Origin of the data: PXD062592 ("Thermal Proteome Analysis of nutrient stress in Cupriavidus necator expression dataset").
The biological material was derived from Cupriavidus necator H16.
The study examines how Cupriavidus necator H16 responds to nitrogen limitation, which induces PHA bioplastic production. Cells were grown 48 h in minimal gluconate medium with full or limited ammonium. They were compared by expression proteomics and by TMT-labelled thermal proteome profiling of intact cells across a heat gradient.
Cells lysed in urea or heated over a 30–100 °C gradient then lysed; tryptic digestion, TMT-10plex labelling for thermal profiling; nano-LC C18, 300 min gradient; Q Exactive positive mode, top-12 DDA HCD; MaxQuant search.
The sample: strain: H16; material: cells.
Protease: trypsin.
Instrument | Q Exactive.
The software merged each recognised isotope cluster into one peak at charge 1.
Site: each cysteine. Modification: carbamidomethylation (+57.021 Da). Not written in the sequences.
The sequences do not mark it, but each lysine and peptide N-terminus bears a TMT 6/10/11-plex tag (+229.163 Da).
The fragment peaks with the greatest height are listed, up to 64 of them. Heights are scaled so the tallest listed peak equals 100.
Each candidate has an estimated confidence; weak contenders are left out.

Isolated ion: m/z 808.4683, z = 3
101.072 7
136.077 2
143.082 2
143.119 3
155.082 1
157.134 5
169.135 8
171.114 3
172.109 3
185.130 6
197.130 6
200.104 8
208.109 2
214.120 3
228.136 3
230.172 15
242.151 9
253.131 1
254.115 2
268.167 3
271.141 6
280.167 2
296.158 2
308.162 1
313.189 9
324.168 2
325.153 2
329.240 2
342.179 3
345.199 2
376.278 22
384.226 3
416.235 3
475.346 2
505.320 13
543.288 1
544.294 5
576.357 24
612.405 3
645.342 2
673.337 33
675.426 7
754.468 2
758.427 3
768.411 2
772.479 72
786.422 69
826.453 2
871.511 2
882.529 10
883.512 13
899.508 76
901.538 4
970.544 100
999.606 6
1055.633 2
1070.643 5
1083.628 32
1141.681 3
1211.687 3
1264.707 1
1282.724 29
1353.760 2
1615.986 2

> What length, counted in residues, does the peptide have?
Its length is 19 residues.

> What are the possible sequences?
  DAQELLAIQAAAVQPVAEK: 0.99

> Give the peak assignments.
| m/z | ion |
|---|---|
| 101.07 | imm. Q |
| 143.08 | int AA |
| 143.12 | int AV-CO |
| 157.13 | int LA-CO |
| 169.14 | int PV-CO |
| 171.11 | int AV |
| 172.11 | int AQ-CO |
| 185.13 | int LA |
| 197.13 | int PV |
| 200.10 | int AQ |
| 214.12 | int AAA |
| 228.14 | int VQ |
| 230.17 | cleaved tag |
| 242.15 | int IQ |
| 268.17 | int PVA |
| 271.14 | int QAA |
| 280.17 | y3-NH3++ |
| 313.19 | int AIQ |
| 342.18 | int QAAA |
| 345.20 | b1 |
| 376.28 | y1 |
| 384.23 | int AIQA |
| 416.24 | b2 |
| 505.32 | y2 |
| 544.29 | b3 |
| 576.36 | y3 |
| 645.34 | a4 |
| 673.34 | b4 |
| 675.43 | y4 |
| 754.47 | y5-H2O |
| 758.43 | a5 |
| 768.41 | b5-H2O |
| 772.48 | y5 |
| 786.42 | b5 |
| 871.51 | a6 |
| 882.53 | y6-H2O |
| 883.51 | y6-NH3 |
| 899.51 | b6 |
| 970.54 | b7 |
| 999.61 | y7 |
| 1055.63 | a8 |
| 1070.64 | y8 |
| 1083.63 | b8 |
| 1141.68 | y9 |
| 1211.69 | b9 |
| 1264.71 | b10-H2O |
| 1282.72 | b10 |
| 1353.76 | b11 |